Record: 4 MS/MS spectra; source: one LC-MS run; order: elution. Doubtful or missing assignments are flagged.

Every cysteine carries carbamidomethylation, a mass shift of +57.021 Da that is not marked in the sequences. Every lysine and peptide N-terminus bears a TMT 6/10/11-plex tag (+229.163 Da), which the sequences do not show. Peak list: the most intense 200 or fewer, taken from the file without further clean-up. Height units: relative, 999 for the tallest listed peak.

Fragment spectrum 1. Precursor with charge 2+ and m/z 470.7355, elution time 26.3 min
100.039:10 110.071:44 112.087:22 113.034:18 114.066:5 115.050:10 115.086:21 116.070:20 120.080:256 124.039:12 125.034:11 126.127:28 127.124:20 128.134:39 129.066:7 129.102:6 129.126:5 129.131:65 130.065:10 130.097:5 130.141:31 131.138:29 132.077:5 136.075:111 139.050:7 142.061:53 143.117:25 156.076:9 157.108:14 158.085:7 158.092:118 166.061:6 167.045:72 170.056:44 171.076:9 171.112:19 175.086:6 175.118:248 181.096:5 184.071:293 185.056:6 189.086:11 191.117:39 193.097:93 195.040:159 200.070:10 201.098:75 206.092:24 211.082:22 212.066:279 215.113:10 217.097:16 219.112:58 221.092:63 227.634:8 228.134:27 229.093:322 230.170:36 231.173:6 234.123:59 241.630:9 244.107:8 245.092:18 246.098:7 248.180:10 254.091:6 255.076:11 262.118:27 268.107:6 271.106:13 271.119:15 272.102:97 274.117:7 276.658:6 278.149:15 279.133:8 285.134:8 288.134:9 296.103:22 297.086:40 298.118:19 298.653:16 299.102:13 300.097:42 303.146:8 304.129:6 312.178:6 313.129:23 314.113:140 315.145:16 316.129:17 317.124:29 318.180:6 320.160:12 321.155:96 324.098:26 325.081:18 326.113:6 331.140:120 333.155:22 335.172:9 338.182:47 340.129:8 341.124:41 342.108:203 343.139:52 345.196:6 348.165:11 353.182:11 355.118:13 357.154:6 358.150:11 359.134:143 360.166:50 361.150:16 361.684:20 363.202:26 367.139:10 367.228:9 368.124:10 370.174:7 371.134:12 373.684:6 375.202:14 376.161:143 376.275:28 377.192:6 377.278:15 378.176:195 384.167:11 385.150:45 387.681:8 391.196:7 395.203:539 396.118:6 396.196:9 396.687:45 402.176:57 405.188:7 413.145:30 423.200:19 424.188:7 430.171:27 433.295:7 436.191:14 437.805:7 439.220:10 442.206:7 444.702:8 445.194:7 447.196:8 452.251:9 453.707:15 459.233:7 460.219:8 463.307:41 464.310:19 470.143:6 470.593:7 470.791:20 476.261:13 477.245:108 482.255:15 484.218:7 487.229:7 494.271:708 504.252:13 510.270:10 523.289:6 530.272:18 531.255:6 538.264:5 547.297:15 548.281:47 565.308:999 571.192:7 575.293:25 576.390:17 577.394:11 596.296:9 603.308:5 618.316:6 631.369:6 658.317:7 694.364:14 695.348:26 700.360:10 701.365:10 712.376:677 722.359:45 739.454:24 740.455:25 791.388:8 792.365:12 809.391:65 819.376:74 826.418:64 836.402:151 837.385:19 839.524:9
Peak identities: nothing assigned
Suggested sequence: no reliable match
Precursor neutral mass: 939.456 Da

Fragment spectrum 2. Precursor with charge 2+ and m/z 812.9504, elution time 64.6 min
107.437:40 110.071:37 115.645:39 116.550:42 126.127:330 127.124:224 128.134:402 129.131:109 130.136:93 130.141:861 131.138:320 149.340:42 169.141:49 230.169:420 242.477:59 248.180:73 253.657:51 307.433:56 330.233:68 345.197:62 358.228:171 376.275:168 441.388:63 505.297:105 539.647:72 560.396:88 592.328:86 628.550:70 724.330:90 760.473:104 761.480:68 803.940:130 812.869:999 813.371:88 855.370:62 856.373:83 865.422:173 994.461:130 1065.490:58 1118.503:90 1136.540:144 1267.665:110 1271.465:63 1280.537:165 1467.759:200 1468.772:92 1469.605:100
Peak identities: 126.127 tag reporter, 127.124 tag reporter, 128.134 tag reporter, 129.131 tag reporter, 130.136 tag reporter, 130.141 tag reporter, 131.138 tag reporter, 230.169 tag ion, 330.233 a1, 358.228 b1, 376.275 y1, 505.297 b2, 592.328 b3, 803.940 prec-H2O^2, 1267.665 y9
Suggested sequence: QFSSVDDLQK (about even, 50%)
Precursor neutral mass: 1623.886 Da

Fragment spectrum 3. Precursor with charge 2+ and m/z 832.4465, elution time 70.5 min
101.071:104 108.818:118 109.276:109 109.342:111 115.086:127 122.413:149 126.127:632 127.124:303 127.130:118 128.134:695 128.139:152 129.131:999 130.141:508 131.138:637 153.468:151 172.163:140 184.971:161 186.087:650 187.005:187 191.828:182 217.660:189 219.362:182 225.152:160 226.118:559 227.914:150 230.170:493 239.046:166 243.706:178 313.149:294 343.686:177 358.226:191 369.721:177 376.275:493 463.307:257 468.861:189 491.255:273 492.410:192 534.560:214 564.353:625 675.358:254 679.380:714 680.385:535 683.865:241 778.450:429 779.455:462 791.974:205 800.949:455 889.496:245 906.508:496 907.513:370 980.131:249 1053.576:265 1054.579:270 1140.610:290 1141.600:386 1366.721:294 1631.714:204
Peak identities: nothing assigned
Suggested sequence: unassigned
Precursor neutral mass: 1662.878 Da

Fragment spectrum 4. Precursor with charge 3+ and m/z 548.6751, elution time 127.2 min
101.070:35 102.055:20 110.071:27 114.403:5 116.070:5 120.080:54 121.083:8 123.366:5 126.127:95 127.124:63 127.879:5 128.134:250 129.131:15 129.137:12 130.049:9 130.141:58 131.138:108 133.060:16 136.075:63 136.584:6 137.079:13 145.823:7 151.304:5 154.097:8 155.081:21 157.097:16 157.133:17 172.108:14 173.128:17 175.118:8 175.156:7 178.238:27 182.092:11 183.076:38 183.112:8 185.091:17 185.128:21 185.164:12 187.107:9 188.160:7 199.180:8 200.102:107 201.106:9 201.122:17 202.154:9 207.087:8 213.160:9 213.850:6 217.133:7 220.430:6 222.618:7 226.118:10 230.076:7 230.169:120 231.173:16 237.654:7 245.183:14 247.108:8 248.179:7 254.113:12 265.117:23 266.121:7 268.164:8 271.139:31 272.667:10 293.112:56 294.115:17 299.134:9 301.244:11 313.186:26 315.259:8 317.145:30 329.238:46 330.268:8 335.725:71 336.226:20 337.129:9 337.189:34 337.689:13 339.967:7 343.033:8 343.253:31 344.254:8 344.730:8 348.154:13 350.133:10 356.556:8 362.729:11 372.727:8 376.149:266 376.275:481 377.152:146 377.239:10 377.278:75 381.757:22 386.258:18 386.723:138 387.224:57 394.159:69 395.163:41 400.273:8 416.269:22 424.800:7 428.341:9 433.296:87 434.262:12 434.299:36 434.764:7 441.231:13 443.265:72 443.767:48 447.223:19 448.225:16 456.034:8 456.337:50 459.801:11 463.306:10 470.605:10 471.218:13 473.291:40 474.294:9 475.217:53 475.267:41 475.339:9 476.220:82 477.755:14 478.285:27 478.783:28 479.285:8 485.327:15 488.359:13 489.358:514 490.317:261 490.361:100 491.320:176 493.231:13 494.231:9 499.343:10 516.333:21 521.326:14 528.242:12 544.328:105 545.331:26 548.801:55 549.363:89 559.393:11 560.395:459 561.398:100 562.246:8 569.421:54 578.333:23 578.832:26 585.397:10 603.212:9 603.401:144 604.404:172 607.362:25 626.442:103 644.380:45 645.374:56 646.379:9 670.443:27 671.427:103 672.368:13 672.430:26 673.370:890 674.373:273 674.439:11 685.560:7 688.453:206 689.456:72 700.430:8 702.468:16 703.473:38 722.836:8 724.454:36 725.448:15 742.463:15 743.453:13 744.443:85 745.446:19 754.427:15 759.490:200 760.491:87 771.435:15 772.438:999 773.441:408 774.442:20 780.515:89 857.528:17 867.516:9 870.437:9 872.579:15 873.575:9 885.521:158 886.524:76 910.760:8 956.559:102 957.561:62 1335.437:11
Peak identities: nothing assigned
Suggested sequence: no confident match
Precursor neutral mass: 1643.003 Da

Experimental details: Sampled organism(s): Felis catus. Experimental condition: material: kidney cortex. The proteins had been digested by trypsin. Mass spectrometer used: Orbitrap Fusion Lumos.